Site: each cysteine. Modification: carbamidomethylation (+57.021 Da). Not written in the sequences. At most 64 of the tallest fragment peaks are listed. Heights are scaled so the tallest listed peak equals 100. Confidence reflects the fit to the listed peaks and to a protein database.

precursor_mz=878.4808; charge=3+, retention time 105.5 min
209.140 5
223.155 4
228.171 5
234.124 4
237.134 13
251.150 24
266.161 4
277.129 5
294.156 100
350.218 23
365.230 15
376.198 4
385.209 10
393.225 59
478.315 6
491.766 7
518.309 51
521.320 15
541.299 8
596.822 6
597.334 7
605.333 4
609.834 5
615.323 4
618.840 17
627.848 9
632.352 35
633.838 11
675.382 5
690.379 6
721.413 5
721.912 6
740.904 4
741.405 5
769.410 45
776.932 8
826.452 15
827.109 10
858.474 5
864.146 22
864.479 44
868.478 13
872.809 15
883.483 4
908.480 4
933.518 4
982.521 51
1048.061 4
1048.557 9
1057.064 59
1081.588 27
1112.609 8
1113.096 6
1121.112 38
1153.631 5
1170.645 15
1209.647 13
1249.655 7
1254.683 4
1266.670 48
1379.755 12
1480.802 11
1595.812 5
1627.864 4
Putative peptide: [Carbamyl]-LHVKPSISTFTLGQVNVHNPFVR
Assignment confidence: very likely, 85%
Mods: carbamylation on the N-terminus; Formula: C120H189N35O32; Monoisotopic mass: 2632.4238 Da; Precursor mass error: -1.2 ppm; Share of listed intensity explained: 80%; Bond coverage: 16 of 22; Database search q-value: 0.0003; Protein match: Vitellogenin (NEMVEDRAFT_v1g205229, A7S177); Species: Nematostella vectensis; Precursor neutral mass: 2632.421 Da; Order not shown by the fragments: P5-I7, S8-T9, P20-R23
Labelled peaks: 209.140: HV-CO internal; 228.171: VK internal; 237.134: HV internal; 266.161: a2; 294.156: b2; 365.230: a3; 385.209: y6++; 393.225: b3; 491.766: y8++; 518.309: y4; 521.320: b4; 541.299: y9++; 605.333: y10++; 615.323: y5-NH3; 618.840: b11-H2O++; 627.848: b11++; 632.352: y5; 633.838: y11++; 675.382: b12-H2O++; 690.379: y12++; 740.904: y13++; 741.405: y13++ 13C; 769.410: y6; 776.932: b14++; 826.452: y22+++; 868.478: y7; 872.809: precursor-NH3+++; 883.483: b16++; 908.480: y16++; 982.521: y8; 1048.061: y19-H2O++; 1048.557: y19-NH3++; 1057.064: y19++; 1081.588: y9; 1121.112: y20++; 1153.631: b10; 1170.645: y21++; 1209.647: y10; 1249.655: y11-NH3; 1254.683: b11; 1266.670: y11; 1379.755: y12; 1480.802: y13; 1627.864: y14

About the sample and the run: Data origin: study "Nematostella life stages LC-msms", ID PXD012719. The specimen is from Nematostella vectensis. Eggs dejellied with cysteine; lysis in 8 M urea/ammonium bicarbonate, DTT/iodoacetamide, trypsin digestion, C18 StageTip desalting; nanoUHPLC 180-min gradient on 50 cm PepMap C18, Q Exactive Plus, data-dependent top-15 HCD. The peptides result from digestion with trypsin. Method used for fragmentation: HCD.